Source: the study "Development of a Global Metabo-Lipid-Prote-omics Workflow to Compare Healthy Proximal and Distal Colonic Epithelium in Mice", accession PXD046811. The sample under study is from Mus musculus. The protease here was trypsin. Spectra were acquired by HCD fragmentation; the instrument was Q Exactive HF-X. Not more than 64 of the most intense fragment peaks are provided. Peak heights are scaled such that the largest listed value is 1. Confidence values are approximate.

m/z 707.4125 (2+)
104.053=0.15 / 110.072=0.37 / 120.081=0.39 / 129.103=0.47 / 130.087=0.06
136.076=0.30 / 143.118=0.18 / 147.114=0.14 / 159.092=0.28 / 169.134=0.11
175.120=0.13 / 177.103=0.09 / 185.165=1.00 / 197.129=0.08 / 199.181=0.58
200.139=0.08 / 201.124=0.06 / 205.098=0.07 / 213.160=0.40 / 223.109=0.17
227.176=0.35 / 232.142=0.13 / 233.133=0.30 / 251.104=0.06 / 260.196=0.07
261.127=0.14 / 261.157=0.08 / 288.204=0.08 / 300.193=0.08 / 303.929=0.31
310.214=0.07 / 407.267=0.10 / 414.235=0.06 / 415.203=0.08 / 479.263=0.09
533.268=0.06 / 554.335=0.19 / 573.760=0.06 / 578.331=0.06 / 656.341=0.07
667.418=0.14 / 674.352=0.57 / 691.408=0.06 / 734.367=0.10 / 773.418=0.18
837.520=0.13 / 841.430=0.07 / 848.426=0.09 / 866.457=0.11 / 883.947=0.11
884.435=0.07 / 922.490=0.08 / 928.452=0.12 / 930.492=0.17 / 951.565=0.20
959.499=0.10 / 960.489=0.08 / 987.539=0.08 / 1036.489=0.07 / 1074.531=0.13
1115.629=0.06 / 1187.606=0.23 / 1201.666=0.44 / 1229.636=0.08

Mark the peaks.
[(147.114, "y1"), (260.196, "y2"), (407.267, "y3"), (554.335, "y4"), (667.418, "y5"), (837.520, "y7"), (951.565, "y8"), (1201.666, "y10"), (213.160, "b2"), (300.193, "b3"), (129.103, "y1-H2O"), (130.087, "y1-NH3"), (185.165, "a2"), (120.081, "immonium F"), (136.076, "immonium Y")]

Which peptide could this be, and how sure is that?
{"LVSYNGIIFFLK": "99%"}

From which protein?
Laminin subunit alpha-5 (Lama5, Q61001), residues 2976 to 2987 (shared; other genes: 1).

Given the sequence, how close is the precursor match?
The theoretical m/z is 707.4107, which gives an error of +2.6 ppm.

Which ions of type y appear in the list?
y1, y2, y3, y4, y5, y7, y8 and y10.